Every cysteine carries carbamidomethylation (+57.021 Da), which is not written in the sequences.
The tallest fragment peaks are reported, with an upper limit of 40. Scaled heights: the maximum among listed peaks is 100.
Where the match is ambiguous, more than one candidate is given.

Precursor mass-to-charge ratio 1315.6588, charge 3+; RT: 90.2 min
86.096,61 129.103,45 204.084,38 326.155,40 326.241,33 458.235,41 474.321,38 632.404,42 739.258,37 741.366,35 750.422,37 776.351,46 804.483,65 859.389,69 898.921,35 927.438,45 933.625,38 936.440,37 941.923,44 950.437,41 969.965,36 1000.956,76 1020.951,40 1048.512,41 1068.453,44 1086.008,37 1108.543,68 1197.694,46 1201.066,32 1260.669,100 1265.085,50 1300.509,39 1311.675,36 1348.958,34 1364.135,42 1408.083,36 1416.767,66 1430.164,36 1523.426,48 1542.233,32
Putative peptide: ILVAGSHADNLGYQCGGWTITWQGVGGNDITAGTTILK
Assignment confidence: probable, 90%
Alternatives: nothing close
Mods: only the fixed ones
Elemental formula: C174H270N48O55S
Calculated mass: 3943.9527 Da
Explained intensity: 45%
Source protein: beta-glucosidase (L484_009351, W9RE06)
Protein positions: 429-466
Precursor neutral mass: 3943.955 Da
Residues the ladder does not order: I1-V3, A4-Y13, Q14-W18, I20-W22, G24-V25, G26-I30, T31-A32, G33-T34, T35-K38
Identified fragments:
86.096,61 [imm(L/I)] 129.103,45 [y1-H2O] 204.084,38 [unassigned] 326.155,40 [unassigned] 326.241,33 [b3] 458.235,41 [int(GWTI)] 474.321,38 [y4] 632.404,42 [y6] 739.258,37 [unassigned] 741.366,35 [unassigned] 750.422,37 [unassigned] 776.351,46 [unassigned] 804.483,65 [y8] 859.389,69 [unassigned] 898.921,35 [unassigned] 927.438,45 [unassigned] 933.625,38 [unassigned] 936.440,37 [unassigned] 941.923,44 [b18-NH3++] 950.437,41 [b18++] 969.965,36 [unassigned] 1000.956,76 [b19++] 1020.951,40 [unassigned] 1048.512,41 [b20-H2O++] 1068.453,44 [unassigned] 1086.008,37 [unassigned] 1108.543,68 [unassigned] 1197.694,46 [unassigned] 1201.066,32 [b22++] 1260.669,100 [y13] 1265.085,50 [b23++] 1300.509,39 [unassigned] 1311.675,36 [b13] 1348.958,34 [unassigned] 1364.135,42 [unassigned] 1408.083,36 [unassigned] 1416.767,66 [y15] 1430.164,36 [unassigned] 1523.426,48 [unassigned] 1542.233,32 [unassigned]

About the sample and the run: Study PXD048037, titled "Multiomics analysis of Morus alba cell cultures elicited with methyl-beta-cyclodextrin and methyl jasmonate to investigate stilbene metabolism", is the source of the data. The sample was taken from Morus alba. Experimental condition: material: suspension culture cells; extract: total protein, phenol extraction, tryptic digest; time: 24 h. Proteolysis was carried out with trypsin. Run on 6550 iFunnel Q-TOF LC/MS, fragmented with CID.